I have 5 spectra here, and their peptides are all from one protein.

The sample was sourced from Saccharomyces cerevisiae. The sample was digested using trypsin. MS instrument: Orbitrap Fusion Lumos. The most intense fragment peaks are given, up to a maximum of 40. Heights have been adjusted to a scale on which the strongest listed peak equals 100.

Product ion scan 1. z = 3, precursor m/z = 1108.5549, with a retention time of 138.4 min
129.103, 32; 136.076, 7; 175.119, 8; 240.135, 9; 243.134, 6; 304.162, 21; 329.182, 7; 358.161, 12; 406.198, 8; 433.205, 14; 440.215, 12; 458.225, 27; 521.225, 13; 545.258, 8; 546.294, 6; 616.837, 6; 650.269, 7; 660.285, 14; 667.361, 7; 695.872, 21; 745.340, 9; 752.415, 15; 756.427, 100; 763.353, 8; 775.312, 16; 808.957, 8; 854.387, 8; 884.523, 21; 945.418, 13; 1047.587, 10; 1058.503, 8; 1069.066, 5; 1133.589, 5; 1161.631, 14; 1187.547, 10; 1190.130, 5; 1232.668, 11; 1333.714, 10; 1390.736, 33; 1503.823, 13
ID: AEKESDDGLLEYLEDIIGTANYKPLIEER, probability 99%
Assignments:
175.119: y1
304.162: y2
433.205: y3
546.294: y4
756.427: y6
884.523: y7
1047.587: y8
1161.631: y9
1232.668: y10
616.837: y10++
1333.714: y11
667.361: y11++
1390.736: y12
695.872: y12++
1503.823: y13
752.415: y13++
808.957: y14++
1069.066: y18++
1133.589: y19++
1190.130: y20++
329.182: b3
458.225: b4
545.258: b5
660.285: b6
775.312: b7
945.418: b9
1058.503: b10
1187.547: b11
854.387: b15++
440.215: b4-H2O
243.134: int LE
358.161: int LED
406.198: int LEY
521.225: int YLED
136.076: imm. Y

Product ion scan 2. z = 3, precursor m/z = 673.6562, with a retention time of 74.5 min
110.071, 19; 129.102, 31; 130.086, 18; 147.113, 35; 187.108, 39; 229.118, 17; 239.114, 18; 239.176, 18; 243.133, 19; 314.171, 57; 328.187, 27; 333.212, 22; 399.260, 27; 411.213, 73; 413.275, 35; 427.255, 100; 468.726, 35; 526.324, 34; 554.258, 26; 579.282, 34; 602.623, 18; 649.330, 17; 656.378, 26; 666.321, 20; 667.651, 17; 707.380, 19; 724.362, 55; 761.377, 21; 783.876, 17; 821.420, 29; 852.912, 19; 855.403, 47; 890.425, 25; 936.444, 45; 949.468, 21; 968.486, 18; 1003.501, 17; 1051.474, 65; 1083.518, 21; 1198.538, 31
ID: DVTHTLGMLDDNKMDSVK, probability 99%
Assignments:
147.113: y1
333.212: y3
579.282: y5
707.380: y6
821.420: y7
411.213: y7++
936.444: y8
468.726: y8++
1051.474: y9
783.876: y14++
554.258: b5
724.362: b7
855.403: b8
968.486: b9
1083.518: b10
1198.538: b11
129.102: y1-H2O
130.086: y1-NH3
649.330: b6-H2O
187.108: a2
667.651: precursor-H2O+++
229.118: int LD
239.114: int TH
110.071: imm. H

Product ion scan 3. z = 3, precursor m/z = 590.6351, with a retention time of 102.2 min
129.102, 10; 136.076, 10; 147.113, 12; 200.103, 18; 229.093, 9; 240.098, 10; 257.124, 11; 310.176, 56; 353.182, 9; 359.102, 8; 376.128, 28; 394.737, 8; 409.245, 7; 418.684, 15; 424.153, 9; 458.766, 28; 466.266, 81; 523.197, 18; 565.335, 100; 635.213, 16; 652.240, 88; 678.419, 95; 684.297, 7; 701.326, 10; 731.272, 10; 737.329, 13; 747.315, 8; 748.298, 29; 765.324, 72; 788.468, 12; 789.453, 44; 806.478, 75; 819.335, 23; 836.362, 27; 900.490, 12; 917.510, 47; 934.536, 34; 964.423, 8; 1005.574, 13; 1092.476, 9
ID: NNM[Oxidation]FELAQQLVGVYK, probability 99%
Assignments:
147.113: y1
310.176: y2
409.245: y3
466.266: y4
565.335: y5
678.419: y6
806.478: y7
934.536: y8
1005.574: y9
229.093: b2
376.128: b3
523.197: b4
652.240: b5
765.324: b6
836.362: b7
964.423: b8
1092.476: b9
129.102: y1-H2O
789.453: y7-NH3
917.510: y8-NH3
359.102: b3-NH3
635.213: b5-NH3
701.326: b6-CH4SO
747.315: b6-H2O
748.298: b6-NH3
819.335: b7-NH3
737.329: a6
200.103: int AQ
257.124: int QQ
424.153: int M[Oxidation]FE
136.076: imm. Y

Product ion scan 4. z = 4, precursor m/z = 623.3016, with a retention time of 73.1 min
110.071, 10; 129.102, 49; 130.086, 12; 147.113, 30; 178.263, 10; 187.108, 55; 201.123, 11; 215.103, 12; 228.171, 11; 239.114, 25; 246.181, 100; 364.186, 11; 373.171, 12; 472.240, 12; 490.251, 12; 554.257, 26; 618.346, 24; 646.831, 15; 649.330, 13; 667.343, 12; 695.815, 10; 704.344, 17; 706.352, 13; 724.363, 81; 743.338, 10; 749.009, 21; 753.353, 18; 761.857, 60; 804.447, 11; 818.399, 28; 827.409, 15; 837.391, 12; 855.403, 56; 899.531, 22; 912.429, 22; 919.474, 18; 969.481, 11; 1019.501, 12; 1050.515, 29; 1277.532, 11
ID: DVTHTLGMLDDNKMDSVKEDVK, probability 99%
Assignments:
147.113: y1
246.181: y2
490.251: y4
618.346: y5
804.447: y7
919.474: y8
1050.515: y9
646.831: y11++
704.344: y12++
761.857: y13++
818.399: y14++
912.429: y16++
1019.501: y18++
215.103: b2
554.257: b5
667.343: b6
724.363: b7
855.403: b8
749.009: b20+++
129.102: y1-H2O
130.086: y1-NH3
228.171: y2-H2O
472.240: y4-H2O
649.330: b6-H2O
706.352: b7-H2O
837.391: b8-H2O
187.108: a2
827.409: a8
201.123: int VT
239.114: int TH
373.171: int KED
110.071: imm. H

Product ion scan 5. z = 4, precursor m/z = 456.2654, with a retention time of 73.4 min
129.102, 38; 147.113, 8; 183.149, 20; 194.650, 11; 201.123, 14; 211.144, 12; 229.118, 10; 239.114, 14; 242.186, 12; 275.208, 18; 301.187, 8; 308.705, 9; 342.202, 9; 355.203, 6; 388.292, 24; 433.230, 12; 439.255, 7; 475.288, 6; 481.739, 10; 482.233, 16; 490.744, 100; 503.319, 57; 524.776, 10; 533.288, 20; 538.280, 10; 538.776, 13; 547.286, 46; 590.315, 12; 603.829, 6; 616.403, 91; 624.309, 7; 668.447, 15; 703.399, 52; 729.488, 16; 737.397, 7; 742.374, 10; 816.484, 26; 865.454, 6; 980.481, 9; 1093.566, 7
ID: THKQELQDLILDLKK, probability 99%
Assignments:
147.113: y1
275.208: y2
388.292: y3
194.650: y3++
503.319: y4
616.403: y5
308.705: y5++
729.488: y6
239.114: b2
624.309: b5
737.397: b6
865.454: b7
433.230: b7++
980.481: b8
490.744: b8++
1093.566: b9
547.286: b9++
603.829: b10++
129.102: y1-H2O
481.739: b8-H2O++
482.233: b8-NH3++
538.280: b9-H2O++
538.776: b9-NH3++
201.123: int DL-CO
229.118: int DL
242.186: int LK
342.202: int DLI

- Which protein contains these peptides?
  Structural maintenance of chromosomes protein 4 (SMC4, Q12267).

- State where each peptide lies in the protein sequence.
  AEKESDDGLLEYLEDIIGTANYKPLIEER (315-343), THKQELQDLILDLKK (605-619), DVTHTLGMLDDNKMDSVK (1121-1138), DVTHTLGMLDDNKMDSVKEDVK (1121-1142), NNMFELAQQLVGVYK (1385-1399).

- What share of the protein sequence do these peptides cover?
  Together they cover 81 out of 1418 residues (6%).